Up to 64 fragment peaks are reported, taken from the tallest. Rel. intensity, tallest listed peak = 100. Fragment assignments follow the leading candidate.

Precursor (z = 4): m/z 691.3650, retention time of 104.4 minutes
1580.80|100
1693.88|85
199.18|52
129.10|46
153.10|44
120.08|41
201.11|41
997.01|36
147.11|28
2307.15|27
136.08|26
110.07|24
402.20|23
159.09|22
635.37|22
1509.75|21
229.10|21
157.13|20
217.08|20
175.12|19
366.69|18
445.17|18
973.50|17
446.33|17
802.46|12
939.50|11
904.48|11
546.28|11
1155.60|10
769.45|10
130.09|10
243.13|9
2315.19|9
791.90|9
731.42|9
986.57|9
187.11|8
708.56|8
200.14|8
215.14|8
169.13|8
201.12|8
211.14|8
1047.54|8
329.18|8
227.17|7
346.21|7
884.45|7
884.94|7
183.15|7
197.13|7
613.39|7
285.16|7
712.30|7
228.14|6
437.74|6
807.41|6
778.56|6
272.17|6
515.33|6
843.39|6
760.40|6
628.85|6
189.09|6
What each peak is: 147.11 y1 +K; 346.21 y3 +QA; 546.28 y5 +AE; 1509.75 y13; 1580.80 y14 +A; 1693.88 y15 +I; 939.50 y17^2 +AL; 997.01 y18^2 +D; 227.17 b2 +IL; 760.40 b14^2; 129.10 y1-H2O; 130.09 y1-NH3; 200.14 y2-H2O; 201.12 y2-NH3; 329.18 y3-NH3; 199.18 a2; 445.17 int PMSE; 110.07 Imm-H
Possible sequences: {"ILPMSEVDALIAEHDRLEALAEQAK": 0.90}
Chemical formula: C120H200N32O40S | Error: -0.4 ppm | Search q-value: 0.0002 | Protein: Proteasome subunit alpha type (LOC113218560, A0A7M7L5A9) | Organism: Apis mellifera | Order taken from the database: P3-V7, A9-L10, E13-H14, D15-L20, A21-E22, Q23-A24

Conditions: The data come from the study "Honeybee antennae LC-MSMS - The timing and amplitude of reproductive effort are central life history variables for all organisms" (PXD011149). The sample material stems from Apis mellifera. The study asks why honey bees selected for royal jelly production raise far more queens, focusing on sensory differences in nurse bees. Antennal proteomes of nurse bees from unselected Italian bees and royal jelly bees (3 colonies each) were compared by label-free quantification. Nurse bee antennae homogenized in liquid nitrogen, urea/thiourea/CHAPS lysis, trypsin digestion, high pH reversed-phase fractionation into 7 fractions; nano-LC-MS/MS on Q Exactive HF with EASY-nLC 1200; label-free quantification in PEAKS. Peptides were generated by digestion with trypsin.